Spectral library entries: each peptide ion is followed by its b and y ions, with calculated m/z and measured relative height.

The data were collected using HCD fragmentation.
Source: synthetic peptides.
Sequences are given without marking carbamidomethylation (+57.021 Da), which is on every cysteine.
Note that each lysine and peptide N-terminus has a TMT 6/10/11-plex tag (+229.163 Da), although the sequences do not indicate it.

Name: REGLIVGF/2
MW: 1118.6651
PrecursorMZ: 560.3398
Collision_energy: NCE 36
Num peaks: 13
166.086 50 y1
223.108 58 y2
322.176 10 y3
343.213 45 b4^2+
399.755 100 b5^2+
449.290 74 b6^2+
477.800 46 b7^2+
515.314 4 b2
572.335 5 b3
685.419 58 b4
798.503 91 b5
897.572 23 b6
954.593 15 b7

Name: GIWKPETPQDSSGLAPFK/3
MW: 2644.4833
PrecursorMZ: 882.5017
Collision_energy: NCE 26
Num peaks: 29
287.192 2 b1
310.702 6 y3^2+
376.276 13 y1
400.276 10 b2
472.310 32 b4^2+
523.344 2 y2
585.358 34 b6^2+
586.355 8 b3
620.397 100 y3
635.882 40 b7^2+
688.375 17 y11^2+
691.434 35 y4
748.437 12 b9^2+
804.518 7 y5
805.951 97 b10^2+
849.467 16 b11^2+
851.946 9 y14^2+
861.540 12 y6
892.983 20 b12^2+
921.494 20 b13^2+
943.613 11 b4
948.572 7 y7
978.036 35 b14^2+
1013.554 66 b15^2+
1035.604 28 y8
1123.615 4 y16^2+
1150.631 6 y9
1270.756 5 b7
1375.742 7 y11

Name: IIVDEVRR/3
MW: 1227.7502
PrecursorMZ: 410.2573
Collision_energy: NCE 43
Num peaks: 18
166.114 3 y2^2+
175.119 85 y1
215.648 45 y3^2+
280.169 28 y4^2+
331.220 3 y2
337.683 3 y5^2+
343.254 100 b1
387.217 5 y6^2+
430.288 3 y3
443.759 10 y7^2+
456.338 51 b2
555.407 8 b3
559.331 4 y4
670.434 19 b4
674.358 3 y5
773.426 3 y6
799.476 3 b5
886.510 1 y7

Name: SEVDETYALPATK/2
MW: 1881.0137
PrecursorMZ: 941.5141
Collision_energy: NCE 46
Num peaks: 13
317.202 48 b1
376.276 31 y1
446.245 94 b2
477.323 23 y2
545.313 25 b3
548.361 9 y3
645.413 33 y4
660.340 100 b4
758.497 3 y5
789.383 43 b5
890.430 29 b6
1053.494 8 b7
1124.531 4 b8

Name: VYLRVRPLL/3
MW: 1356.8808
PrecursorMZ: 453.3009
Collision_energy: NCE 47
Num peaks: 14
132.102 12 y1
245.186 5 y2
329.239 100 b1
342.239 7 y3
377.258 2 y6^2+
381.247 40 b4^2+
433.800 1 y7^2+
492.302 65 b2
498.340 5 y4
508.832 1 b6^2+
597.408 9 y5
605.386 15 b3
761.487 1 b4
860.556 3 b5

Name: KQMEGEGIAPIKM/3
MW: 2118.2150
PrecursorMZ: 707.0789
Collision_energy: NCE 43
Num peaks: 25
150.058 3 y1
294.218 10 b1^2+
358.247 22 b2^2+
423.767 15 b3^2+
488.289 26 b4^2+
507.316 68 y2
516.799 23 b5^2+
581.321 55 b6^2+
587.428 23 b1
609.831 100 b7^2+
620.400 19 y3
666.373 21 b8^2+
701.892 14 b9^2+
715.487 11 b2
717.453 66 y4
788.490 25 y5
846.527 5 b3
958.596 3 y7
975.570 7 b4
1032.591 4 b5
1144.660 3 y9
1161.634 11 b6
1218.655 21 b7
1331.739 4 b8
1402.776 4 b9

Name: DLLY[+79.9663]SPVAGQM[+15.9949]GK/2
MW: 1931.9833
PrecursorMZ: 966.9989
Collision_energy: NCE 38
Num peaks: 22
345.197 100 b1
376.276 19 y1
433.297 36 y2
458.281 75 b2
516.789 1 y8^2+
571.365 66 b3
580.333 6 y3
708.391 3 y4
765.413 12 y5
814.395 40 b4
836.450 12 y6
901.427 27 b5
935.518 69 y7
998.480 4 b6
1032.571 11 y8
1097.548 19 b7
1119.603 6 y9
1168.585 11 b8
1225.607 5 b9
1353.665 4 b10
1362.633 2 y10
1475.717 1 y11

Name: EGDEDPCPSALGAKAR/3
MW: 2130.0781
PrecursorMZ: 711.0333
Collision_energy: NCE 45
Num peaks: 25
175.119 30 y1
246.156 3 y2
359.213 14 b1
366.240 3 y5^2+
416.234 6 b2
422.782 1 y6^2+
458.301 3 y7^2+
501.816 2 y8^2+
531.261 47 b3
550.343 10 y9^2+
603.414 3 y3
630.358 6 y10^2+
660.304 25 b4
674.451 1 y4
678.885 6 y11^2+
731.473 12 y5
775.331 100 b5
844.557 9 y6
872.383 3 b6
915.594 7 y7
1002.626 7 y8
1032.414 6 b7
1099.678 29 y9
1259.709 3 y10
1356.762 5 y11

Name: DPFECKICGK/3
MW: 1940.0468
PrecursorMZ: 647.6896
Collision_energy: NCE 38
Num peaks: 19
345.197 100 b1
376.276 7 y1
433.297 15 y2
442.250 3 b2
532.339 5 y5^2+
589.318 6 b3
593.328 29 y3
612.354 13 y6^2+
618.328 9 b6^2+
674.870 4 b7^2+
676.875 7 y7^2+
706.412 12 y4
718.361 8 b4
750.409 5 y8^2+
754.886 2 b8^2+
783.396 1 b9^2+
798.936 61 y9^2+
878.392 2 b5
1223.700 1 y6

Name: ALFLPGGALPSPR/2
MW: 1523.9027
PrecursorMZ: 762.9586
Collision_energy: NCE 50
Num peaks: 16
175.119 14 y1
272.172 13 y2
301.207 100 b1
359.204 6 y3
414.291 69 b2
426.240 2 y9^2+
456.257 10 y4
561.360 44 b3
569.341 2 y5
674.444 16 b4
697.399 1 y7
754.421 2 y8
828.518 1 b6
851.473 5 y9
885.540 2 b7
964.557 1 y10

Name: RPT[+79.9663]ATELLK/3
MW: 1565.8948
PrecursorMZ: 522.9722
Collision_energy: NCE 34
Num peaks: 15
193.639 4 b1^2+
242.166 3 b2^2+
332.673 20 b3^2+
368.191 7 b4^2+
376.276 100 y1
386.271 12 b1
418.715 11 b5^2+
483.236 30 b6^2+
489.360 85 y2
539.778 20 b7^2+
596.320 8 b8^2+
602.444 59 y3
731.486 35 y4
832.534 19 y5
903.571 22 y6

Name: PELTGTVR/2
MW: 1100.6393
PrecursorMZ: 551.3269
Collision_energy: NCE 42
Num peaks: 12
175.119 100 y1
274.187 11 y2
375.235 3 y3
432.257 9 y4
456.266 42 b2
533.304 12 y5
569.350 28 b3
646.388 26 y6
670.397 17 b4
727.419 29 b5
775.431 6 y7
828.466 26 b6

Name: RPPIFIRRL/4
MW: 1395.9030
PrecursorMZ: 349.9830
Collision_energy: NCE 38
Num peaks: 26
132.102 2 y1
193.639 42 b1^2+
222.656 4 y3^2+
242.166 32 b2^2+
279.198 5 y4^2+
288.203 20 y2
290.692 29 b3^2+
305.536 2 y7^3+
337.887 6 y8^3+
347.234 30 b4^2+
352.732 77 y5^2+
370.576 8 b7^3+
386.271 7 b1
409.274 42 y6^2+
420.768 28 b5^2+
422.610 2 b8^3+
444.304 7 y3
457.800 100 y7^2+
477.310 6 b6^2+
506.327 41 y8^2+
555.361 5 b7^2+
693.461 5 b4
704.457 9 y5
817.541 3 y6
840.529 3 b5
914.593 3 y7

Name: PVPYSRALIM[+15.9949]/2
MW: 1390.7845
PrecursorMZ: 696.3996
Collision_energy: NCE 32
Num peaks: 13
279.137 12 y2
327.223 6 b1
426.291 85 b2
465.274 20 b6^2+
500.793 8 b7^2+
557.335 46 b8^2+
613.877 100 b9^2+
686.407 15 b4
773.440 10 b5
966.508 78 y8
1065.576 9 y9
1113.662 11 b8
1226.746 9 b9